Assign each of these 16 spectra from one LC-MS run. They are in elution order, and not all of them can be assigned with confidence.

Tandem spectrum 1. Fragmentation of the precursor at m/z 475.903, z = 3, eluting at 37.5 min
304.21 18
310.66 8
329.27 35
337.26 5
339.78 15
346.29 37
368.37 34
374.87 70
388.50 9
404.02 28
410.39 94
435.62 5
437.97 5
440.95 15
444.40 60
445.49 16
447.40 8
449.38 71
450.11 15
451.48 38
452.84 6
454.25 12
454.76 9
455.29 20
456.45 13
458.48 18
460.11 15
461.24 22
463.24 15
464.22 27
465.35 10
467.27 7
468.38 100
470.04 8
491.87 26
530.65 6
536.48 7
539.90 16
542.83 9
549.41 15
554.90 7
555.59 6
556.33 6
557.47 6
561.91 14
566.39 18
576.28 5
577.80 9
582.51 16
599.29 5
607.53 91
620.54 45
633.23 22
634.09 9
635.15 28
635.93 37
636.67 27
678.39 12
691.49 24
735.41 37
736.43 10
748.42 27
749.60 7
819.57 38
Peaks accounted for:
- 329.27: y3
- 444.40: y4
- 607.53: y5
- 304.21: y5++
- 678.39: y6
- 339.78: y6++
- 735.41: y7
- 368.37: y7++
- 404.02: y8++
- 468.38: y9++
- 620.54: b3
- 691.49: b4
- 748.42: b5
- 374.87: b5++
- 819.57: b6
- 410.39: b6++
- 491.87: b7++
- 549.41: b8++
- 577.80: b9++
- 445.49: y4 M+1
- 736.43: y7 M+1
- 749.60: b5 M+1
Possible sequences:
1. [TMTpro]-GEEAGAYDGPR	99%
Calculated monoisotopic mass: 1424.6857 Da
Intensity explained: 56%
Organism: Mus musculus
Precursor neutral mass: 1424.687 Da
Residues the ladder does not order: G1-E2, P10-R11

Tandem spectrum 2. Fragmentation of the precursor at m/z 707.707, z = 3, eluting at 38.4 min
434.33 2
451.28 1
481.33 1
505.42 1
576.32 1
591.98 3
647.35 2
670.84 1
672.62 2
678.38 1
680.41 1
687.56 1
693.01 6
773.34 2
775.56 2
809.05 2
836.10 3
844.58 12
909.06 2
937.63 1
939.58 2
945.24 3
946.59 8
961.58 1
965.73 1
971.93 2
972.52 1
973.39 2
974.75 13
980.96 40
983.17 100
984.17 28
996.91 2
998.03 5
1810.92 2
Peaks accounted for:
- 844.58: y13++
- 434.33: b1
- 591.98: b8++
Possible sequences:
1. [TMTpro]-EAAAQQQESATTQK[TMTpro] plus a sodium ion in place of a proton (+21.982 Da), site not determined	40%
2. something unlisted	60%
Precursor neutral mass: 2120.099 Da

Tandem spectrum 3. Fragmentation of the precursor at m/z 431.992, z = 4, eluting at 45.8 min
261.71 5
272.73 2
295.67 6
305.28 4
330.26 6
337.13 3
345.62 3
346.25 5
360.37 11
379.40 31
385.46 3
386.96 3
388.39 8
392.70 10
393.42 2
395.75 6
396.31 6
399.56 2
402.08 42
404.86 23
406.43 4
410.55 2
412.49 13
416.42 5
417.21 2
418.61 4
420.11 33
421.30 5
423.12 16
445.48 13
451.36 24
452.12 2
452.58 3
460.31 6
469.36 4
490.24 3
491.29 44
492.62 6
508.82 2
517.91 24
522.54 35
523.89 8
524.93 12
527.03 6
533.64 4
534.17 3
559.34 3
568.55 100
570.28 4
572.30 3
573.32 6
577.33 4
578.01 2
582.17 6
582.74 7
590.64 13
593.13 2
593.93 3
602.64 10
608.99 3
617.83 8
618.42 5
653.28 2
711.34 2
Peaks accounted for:
- 451.36: y1
- 522.54: y2
- 445.48: y5++
- 568.55: y7++
- 379.40: y7+++
- 412.49: y8+++
- 420.11: b1
- 491.29: b2
- 602.64: b8++
- 517.91: y6-H2O++
- 524.93: b7-H2O++
- 421.30: b1 M+1
Possible sequences:
1. [TMTpro]-DAVT[Dehydrated]YTEHAK[TMTpro]	65%
2. [TMTpro]-DAVTYT[Dehydrated]EHAK[TMTpro]	10%
3. [TMTpro]-DAVTYTE[Dehydrated]HAK[TMTpro]	5%
4. something unlisted	20%
The doubt is over which residue is modified.
Precursor neutral mass: 1723.939 Da

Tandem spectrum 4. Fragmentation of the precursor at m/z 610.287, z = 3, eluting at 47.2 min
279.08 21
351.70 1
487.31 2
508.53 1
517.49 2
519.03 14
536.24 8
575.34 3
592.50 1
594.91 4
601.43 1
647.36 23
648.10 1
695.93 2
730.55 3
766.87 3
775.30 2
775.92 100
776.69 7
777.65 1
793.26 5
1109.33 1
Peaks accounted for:
- 279.08: y2
- 536.24: y4
- 793.26: y6
- 1109.33: y8
- 519.03: b7++
- 647.36: b9++
- 775.92: b11++
- 766.87: b11-H2O++
Possible sequences:
1. [TMTpro]-ATATAC[Carbamidomethyl]RPC[Carbamidomethyl]PC[Carbamidomethyl]PY	90%
Calculated monoisotopic mass: 1827.8391 Da
Intensity explained: 85%
Organism: Mus musculus
Precursor neutral mass: 1827.839 Da
Residues the ladder does not order: A1-A5, C6-R7, P8-C9, P10-C11, P12-Y13

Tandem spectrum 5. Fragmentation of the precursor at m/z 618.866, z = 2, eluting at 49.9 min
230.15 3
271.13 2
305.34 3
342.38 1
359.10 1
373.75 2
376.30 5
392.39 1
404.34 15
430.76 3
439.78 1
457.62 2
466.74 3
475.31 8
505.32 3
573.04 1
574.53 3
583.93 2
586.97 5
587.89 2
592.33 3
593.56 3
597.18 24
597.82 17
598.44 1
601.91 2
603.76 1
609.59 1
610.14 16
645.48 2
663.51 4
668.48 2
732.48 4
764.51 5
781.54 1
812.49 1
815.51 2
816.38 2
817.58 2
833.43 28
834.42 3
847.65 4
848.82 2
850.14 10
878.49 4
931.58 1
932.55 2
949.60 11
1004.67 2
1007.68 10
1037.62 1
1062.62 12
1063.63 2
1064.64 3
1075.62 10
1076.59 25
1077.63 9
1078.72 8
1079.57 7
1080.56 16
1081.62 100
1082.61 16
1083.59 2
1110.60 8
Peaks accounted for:
- 732.48: y7
- 833.43: y8
- 404.34: b1
- 505.32: b2
- 592.33: b3
- 663.51: b4
- 764.51: b5
- 878.49: b6
- 949.60: b7
- 1062.62: b8
- 932.55: b7-NH3
- 376.30: a1
- 610.14: parent-H2O++
- 834.42: y8 M+1
- 1063.63: b8 M+1
Possible sequences:
1. [TMTpro]-VTSATNALR	99%
Calculated monoisotopic mass: 1235.7158 Da
Intensity explained: 26%
Organism: Mus musculus
Precursor neutral mass: 1235.717 Da
Residues the ladder does not order: none

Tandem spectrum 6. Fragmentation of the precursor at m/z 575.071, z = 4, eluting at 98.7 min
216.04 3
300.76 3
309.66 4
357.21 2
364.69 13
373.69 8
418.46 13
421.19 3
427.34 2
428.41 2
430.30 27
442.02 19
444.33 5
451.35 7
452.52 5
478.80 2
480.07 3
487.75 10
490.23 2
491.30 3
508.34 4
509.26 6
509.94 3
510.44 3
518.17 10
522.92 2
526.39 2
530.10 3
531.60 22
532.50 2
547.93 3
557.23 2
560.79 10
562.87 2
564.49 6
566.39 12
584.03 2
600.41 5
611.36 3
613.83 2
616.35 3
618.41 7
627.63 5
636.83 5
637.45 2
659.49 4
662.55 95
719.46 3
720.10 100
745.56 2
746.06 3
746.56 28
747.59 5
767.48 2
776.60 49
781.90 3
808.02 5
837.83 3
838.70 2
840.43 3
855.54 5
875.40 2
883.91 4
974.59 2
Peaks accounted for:
- 564.49: y9++
- 662.55: y11++
- 442.02: y11+++
- 720.10: y12++
- 518.17: y13+++
- 560.79: y14+++
- 418.46: b1
- 531.60: b2
- 618.41: b3
- 746.56: b4
- 974.59: b6
- 532.50: b2 M+1
Possible sequences:
1. [TMTpro]-IISQLDPVNEHMLNTIR	99%
Calculated monoisotopic mass: 2296.2534 Da
Intensity explained: 54%
Organism: Mus musculus
Precursor neutral mass: 2296.255 Da
Residues the ladder does not order: P7-V8, N9-R17

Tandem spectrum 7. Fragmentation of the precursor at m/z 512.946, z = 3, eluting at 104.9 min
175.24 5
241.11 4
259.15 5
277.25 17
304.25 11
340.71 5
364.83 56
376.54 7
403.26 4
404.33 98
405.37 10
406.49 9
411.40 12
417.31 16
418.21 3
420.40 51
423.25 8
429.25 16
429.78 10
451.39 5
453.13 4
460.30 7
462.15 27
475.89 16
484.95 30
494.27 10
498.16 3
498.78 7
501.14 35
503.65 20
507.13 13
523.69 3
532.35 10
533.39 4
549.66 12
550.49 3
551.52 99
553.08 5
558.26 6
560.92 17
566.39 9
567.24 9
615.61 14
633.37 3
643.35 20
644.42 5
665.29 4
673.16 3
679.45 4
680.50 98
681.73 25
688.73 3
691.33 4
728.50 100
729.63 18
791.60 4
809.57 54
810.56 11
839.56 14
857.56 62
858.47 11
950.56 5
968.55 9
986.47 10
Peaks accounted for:
- 175.24: y1
- 304.25: y2
- 417.31: y3
- 532.35: y4
- 728.50: y6
- 364.83: y6++
- 857.56: y7
- 429.25: y7++
- 986.47: y8
- 567.24: y9++
- 404.33: b1
- 551.52: b2
- 680.50: b3
- 809.57: b4
- 462.15: b5++
- 503.65: b6++
- 560.92: b7++
- 839.56: y7-H2O
- 420.40: y7-H2O++
- 968.55: y8-H2O
- 484.95: y8-H2O++
- 791.60: b4-H2O
- 507.13: parent-H2O+++
- 405.37: b1 M+1
- 418.21: y3 M+1
- 729.63: y6 M+1
- 810.56: b4 M+1
- 858.47: y7 M+1
Possible sequences:
1. [TMTpro]-VFEELT[Dehydrated]DIER	80%
2. [TMTpro]-VFEELTD[Dehydrated]IER	5%
The doubt is over which residue is modified.
Precursor neutral mass: 1535.816 Da

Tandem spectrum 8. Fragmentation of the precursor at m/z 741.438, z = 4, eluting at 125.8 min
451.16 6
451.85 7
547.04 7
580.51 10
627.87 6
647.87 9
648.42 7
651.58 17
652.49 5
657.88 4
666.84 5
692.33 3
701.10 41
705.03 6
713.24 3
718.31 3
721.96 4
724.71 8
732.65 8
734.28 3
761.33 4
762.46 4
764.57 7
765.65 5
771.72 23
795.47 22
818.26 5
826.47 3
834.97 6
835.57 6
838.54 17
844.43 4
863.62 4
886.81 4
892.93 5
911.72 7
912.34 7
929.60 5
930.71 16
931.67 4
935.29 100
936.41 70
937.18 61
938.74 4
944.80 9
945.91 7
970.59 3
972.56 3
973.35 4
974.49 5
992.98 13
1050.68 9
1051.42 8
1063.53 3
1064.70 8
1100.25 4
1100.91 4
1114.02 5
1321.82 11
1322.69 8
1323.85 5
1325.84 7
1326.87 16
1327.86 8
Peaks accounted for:
- 580.51: y2
- 651.58: y3
- 764.57: y4
- 863.62: y5
- 834.97: y13++
- 992.98: y16++
- 647.87: b6++
- 1050.68: b14++
- 1100.25: b15++
- 652.49: y3 M+1
Possible sequences:
1. [TMTpro]-K[TMTpro]LELSDNIISGGLEVLAEK[TMTpro] and a sodium ion in place of a proton (+21.982 Da), position not fixed by the fragments	90%
Organism: Mus musculus
Precursor neutral mass: 2961.723 Da

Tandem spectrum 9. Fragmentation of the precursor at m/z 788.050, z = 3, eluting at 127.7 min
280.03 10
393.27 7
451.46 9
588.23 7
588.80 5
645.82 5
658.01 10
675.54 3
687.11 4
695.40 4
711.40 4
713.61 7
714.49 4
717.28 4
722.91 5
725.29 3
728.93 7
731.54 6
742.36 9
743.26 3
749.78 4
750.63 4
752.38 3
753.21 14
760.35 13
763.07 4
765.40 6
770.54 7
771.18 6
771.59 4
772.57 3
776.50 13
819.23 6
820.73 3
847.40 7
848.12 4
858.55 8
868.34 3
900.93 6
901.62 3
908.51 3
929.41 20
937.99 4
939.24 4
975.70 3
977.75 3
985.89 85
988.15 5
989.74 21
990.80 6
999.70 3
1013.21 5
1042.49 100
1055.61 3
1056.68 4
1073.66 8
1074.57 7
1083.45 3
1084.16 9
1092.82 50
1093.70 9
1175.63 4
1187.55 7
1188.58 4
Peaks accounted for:
- 280.03: y2
- 393.27: y3
- 1073.66: y9
- 1187.55: y10
- 753.21: y12++
- 711.40: b3
- 858.55: b4
- 989.74: b5
- 1175.63: b6
- 819.23: b10++
- 929.41: b12++
- 985.89: b13++
- 1042.49: b14++
- 1092.82: b15++
- 990.80: b5 M+1
- 1188.58: y10 M+1
Possible sequences:
1. [TMTpro]-NYEFMWNPHLGYILTC[Carbamidomethyl]	99%
Calculated monoisotopic mass: 2361.1247 Da
Intensity explained: 58%
Organism: Mus musculus
Precursor neutral mass: 2361.128 Da
Residues the ladder does not order: N1-E3, P8-L10, G11-Y12

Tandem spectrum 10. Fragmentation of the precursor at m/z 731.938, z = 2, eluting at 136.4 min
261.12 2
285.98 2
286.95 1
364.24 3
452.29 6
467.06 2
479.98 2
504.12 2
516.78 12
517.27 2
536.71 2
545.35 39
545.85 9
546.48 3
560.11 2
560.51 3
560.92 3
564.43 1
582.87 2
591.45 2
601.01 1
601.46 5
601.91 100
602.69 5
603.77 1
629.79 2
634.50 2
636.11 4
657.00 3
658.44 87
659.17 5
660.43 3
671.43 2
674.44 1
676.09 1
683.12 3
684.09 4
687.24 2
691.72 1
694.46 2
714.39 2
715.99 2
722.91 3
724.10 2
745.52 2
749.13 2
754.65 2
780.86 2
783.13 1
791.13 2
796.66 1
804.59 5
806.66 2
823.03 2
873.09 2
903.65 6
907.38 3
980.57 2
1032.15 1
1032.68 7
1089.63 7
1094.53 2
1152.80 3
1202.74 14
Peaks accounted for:
- 261.12: y2
- 804.59: b5
- 903.65: b6
- 1032.68: b7
- 1089.63: b8
- 1202.74: b9
- 722.91: parent-H2O++
Possible sequences:
1. [TMTpro]-ATITIVEGILE	90%
Calculated monoisotopic mass: 1461.8615 Da
Intensity explained: 11%
Organism: Mus musculus
Precursor neutral mass: 1461.861 Da
Residues the ladder does not order: A1-I5, L10-E11

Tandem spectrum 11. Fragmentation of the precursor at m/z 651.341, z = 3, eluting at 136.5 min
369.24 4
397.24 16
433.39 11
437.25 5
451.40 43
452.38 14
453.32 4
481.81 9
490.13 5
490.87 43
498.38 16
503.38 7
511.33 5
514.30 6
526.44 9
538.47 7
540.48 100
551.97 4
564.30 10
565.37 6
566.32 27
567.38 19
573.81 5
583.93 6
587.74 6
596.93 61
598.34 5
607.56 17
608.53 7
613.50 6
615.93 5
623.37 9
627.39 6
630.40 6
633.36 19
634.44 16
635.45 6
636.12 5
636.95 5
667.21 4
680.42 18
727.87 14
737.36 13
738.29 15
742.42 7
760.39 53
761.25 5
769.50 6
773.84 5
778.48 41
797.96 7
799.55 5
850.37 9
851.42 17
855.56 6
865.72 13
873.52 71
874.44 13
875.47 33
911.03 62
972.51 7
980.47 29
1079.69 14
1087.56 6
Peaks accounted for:
- 397.24: y4
- 498.38: y5
- 760.39: y7
- 873.52: y8
- 437.25: y8++
- 972.51: y9
- 1087.56: y10
- 636.95: y12++
- 680.42: b3
- 737.36: b4
- 433.39: b5++
- 980.47: b6
- 490.87: b6++
- 1079.69: b7
- 540.48: b7++
- 596.93: b8++
- 727.87: b10++
- 778.48: b11++
- 875.47: b13++
- 911.03: b14++
- 627.39: y6-H2O
- 797.96: b12-H2O++
- 761.25: y7 M+1
- 874.44: y8 M+1
Possible sequences:
1. [TMTpro]-FDLGQDVIDFTGHAL	99%
Calculated monoisotopic mass: 1951.0012 Da
Intensity explained: 63%
Organism: Mus musculus
Precursor neutral mass: 1951.001 Da
Residues the ladder does not order: F1-L3, D9-F10, G12-H13

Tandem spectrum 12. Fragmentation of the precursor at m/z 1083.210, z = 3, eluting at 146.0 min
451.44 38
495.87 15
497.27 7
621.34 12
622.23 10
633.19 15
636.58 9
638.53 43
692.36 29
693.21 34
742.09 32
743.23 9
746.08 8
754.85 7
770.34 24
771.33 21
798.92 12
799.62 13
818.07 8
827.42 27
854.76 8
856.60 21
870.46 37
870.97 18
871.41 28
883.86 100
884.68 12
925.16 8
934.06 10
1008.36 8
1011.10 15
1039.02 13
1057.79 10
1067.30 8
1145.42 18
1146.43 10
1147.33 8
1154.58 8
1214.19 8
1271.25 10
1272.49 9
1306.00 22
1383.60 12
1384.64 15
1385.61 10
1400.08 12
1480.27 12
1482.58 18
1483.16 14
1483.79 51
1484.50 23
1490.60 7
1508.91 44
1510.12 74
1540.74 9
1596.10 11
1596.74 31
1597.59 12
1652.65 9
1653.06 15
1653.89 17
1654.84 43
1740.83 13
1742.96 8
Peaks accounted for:
- 451.44: y1
- 1508.91: y11
- 754.85: y11++
- 1596.10: y12
- 883.86: y14++
- 1306.00: y21++
- 638.53: b3
- 742.09: b10++
- 1653.06: b12
- 827.42: b12++
- 870.46: b13++
- 746.08: y11-H2O++
- 818.07: b12-H2O++
- 1011.10: b16-H2O++
- 1653.89: b12 M+1
Possible sequences:
1. [TMTpro]-MAMPSWFDIVGLSPDSQEDESGIK[TMTpro]	90%
Calculated monoisotopic mass: 3246.6074 Da
Intensity explained: 35%
Organism: Mus musculus
Precursor neutral mass: 3246.608 Da
Residues the ladder does not order: M1-M3, P4-V10, G11-L12, P14-I23

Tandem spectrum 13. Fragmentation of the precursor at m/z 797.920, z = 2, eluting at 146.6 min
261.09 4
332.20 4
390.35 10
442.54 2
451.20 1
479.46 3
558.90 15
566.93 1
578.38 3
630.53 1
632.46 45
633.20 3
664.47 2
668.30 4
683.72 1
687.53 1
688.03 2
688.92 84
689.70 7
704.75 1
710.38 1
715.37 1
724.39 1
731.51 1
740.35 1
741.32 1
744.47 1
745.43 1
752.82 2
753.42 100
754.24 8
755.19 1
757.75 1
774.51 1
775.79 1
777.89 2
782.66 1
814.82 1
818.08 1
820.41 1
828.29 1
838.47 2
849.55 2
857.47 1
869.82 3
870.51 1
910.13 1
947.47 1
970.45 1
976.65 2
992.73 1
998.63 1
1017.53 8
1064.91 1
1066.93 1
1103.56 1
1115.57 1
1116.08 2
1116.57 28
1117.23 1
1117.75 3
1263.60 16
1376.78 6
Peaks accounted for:
- 332.20: y3
- 479.46: y4
- 578.38: y5
- 668.30: b3
- 1017.53: b6
- 1116.57: b7
- 1263.60: b8
- 1376.78: b9
Possible sequences:
1. [TMTpro]-SIYSDFVFLEA	90%
Calculated monoisotopic mass: 1593.8251 Da
Intensity explained: 17%
Organism: Mus musculus
Precursor neutral mass: 1593.825 Da
Residues the ladder does not order: S1-Y3, S4-F6, E10-A11

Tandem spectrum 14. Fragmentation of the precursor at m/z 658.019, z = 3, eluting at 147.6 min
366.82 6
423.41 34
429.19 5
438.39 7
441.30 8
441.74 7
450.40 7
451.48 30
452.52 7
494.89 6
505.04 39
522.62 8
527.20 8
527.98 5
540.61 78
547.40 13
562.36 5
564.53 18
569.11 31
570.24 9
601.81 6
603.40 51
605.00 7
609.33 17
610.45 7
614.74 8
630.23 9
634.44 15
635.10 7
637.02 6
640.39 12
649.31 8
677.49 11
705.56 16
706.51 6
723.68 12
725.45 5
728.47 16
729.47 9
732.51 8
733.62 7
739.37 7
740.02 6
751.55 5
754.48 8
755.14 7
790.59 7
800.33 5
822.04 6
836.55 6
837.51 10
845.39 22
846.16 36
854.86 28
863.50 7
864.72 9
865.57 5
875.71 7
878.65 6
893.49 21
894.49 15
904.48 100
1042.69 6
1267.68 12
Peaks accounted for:
- 705.56: y6
- 836.55: y7
- 893.49: y8
- 732.51: b4
- 505.04: b6++
- 540.61: b7++
- 569.11: b8++
- 1267.68: b9
- 634.44: b9++
- 739.37: b11++
- 854.86: b13++
- 904.48: b14++
- 845.39: b5 or b13-H2O++
- 706.51: y6 M+1
- 894.49: y8 M+1
Possible sequences:
1. [TMTpro]-GQELIYAGMPITEVF	90%
Calculated monoisotopic mass: 1971.0348 Da
Intensity explained: 44%
Organism: Mus musculus
Precursor neutral mass: 1971.035 Da
Residues the ladder does not order: G1-L4, I5-Y6, P10-I11, T12-E13

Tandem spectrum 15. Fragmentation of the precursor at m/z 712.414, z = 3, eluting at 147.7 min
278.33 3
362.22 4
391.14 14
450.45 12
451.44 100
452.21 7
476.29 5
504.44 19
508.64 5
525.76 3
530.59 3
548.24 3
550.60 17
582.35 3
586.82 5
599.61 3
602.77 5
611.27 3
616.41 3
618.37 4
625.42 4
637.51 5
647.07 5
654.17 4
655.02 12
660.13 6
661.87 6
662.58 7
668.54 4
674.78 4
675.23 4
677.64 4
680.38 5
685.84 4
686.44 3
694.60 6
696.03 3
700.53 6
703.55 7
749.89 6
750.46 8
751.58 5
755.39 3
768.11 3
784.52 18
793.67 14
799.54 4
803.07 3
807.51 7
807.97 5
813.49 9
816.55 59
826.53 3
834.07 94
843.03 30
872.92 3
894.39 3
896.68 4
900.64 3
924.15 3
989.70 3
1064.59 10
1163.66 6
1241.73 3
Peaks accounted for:
- 451.44: y1
- 550.60: y2
- 637.51: y3
- 768.11: y11++
- 816.55: y12++
- 278.33: b2
- 391.14: b3
- 504.44: b4
- 700.53: b6
- 813.49: b7
- 900.64: b8
- 1241.73: b11
- 793.67: b14++
- 843.03: b15++
- 989.70: y6-H2O
- 784.52: b14-H2O++
- 834.07: b15-H2O++
Possible sequences:
1. YNIIPVLSDILQESVK[TMTpro]	99%
Calculated monoisotopic mass: 2134.2210 Da
Intensity explained: 64%
Organism: Mus musculus
Precursor neutral mass: 2134.220 Da
Residues the ladder does not order: Y1-N2, D9-L11, Q12-E13

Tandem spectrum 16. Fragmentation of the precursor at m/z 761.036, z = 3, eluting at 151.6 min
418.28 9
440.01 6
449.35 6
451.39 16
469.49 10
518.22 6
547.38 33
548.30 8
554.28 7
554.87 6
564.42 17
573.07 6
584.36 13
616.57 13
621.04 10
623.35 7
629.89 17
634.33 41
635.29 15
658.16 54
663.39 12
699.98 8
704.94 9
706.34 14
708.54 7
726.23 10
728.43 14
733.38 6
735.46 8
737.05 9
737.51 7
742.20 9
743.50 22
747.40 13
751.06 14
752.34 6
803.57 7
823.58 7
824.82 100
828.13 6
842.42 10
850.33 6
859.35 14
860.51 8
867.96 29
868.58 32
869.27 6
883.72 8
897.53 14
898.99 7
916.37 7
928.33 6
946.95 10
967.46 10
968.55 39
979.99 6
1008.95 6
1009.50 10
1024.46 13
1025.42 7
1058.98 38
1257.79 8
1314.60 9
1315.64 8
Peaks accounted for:
- 547.38: y5
- 634.33: y6
- 967.46: y8
- 1024.46: y9
- 418.28: b1
- 897.53: b5
- 1257.79: b8
- 1314.60: b9
- 658.16: b9++
- 751.06: b10++
- 824.82: b11++
- 867.96: b12++
- 916.37: b13++
- 1008.95: b15++
- 1058.98: b16++
- 548.30: y5 M+1
- 635.29: y6 M+1
- 1025.42: y9 M+1
- 1315.64: b9 M+1
Possible sequences:
1. [TMTpro]-LNDSYSC[Carbamidomethyl]LGWFSPGQVF	90%
Calculated monoisotopic mass: 2280.0846 Da
Intensity explained: 47%
Precursor neutral mass: 2280.086 Da
Residues the ladder does not order: N2-Y5, S6-L8, G14-Q15

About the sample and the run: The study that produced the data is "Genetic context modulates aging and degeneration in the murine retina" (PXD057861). Species sampled: Mus musculus. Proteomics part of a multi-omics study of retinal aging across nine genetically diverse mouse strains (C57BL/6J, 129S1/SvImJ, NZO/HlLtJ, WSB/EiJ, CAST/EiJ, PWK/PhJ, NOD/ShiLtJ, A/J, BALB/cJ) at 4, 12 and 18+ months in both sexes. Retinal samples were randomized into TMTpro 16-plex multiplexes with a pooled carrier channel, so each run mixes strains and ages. Peptides were generated by digestion with trypsin. These are CID spectra acquired on Orbitrap Eclipse. The fragment scans are low resolution (about ±0.5 m/z).